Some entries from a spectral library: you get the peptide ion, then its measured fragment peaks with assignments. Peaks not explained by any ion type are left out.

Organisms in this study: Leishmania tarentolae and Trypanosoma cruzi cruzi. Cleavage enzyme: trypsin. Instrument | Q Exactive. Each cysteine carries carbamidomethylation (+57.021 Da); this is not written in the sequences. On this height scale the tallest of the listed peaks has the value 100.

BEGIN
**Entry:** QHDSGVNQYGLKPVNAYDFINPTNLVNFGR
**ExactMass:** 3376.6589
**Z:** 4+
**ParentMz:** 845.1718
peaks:
232.141 = 13 (y2)
279.095 = 14 (int YD)
379.206 = 19 (y3)
382.206 = 10 (int PVNA)
493.254 = 24 (y4)
509.278 = 24 (y9²⁺)
592.312 = 16 (y5)
624.271 = 11 (b6)
660.301 = 25 (int PVNAYD)
705.401 = 16 (y6)
819.435 = 25 (y7)
849.346 = 15 (b8-NH3)
854.926 = 13 (b16²⁺)
855.426 = 15 (b16²⁺ M+1)
866.368 = 14 (b8)
920.496 = 18 (y8)
936.450 = 17 (b17²⁺)
984.953 = 12 (b18-H2O²⁺)
985.459 = 49 (b18-NH3²⁺)
993.965 = 35 (b18²⁺)
1000.513 = 13 (b27³⁺)
1012.404 = 12 (b9-NH3)
1017.545 = 100 (y9)
1058.988 = 11 (b19-NH3²⁺)
1115.534 = 12 (b20-NH3²⁺)
1131.584 = 73 (y10)
1182.521 = 12 (b11-NH3)
1199.555 = 18 (b11)
1310.625 = 16 (b12-NH3)
END
Estimated confidence: firm, 99%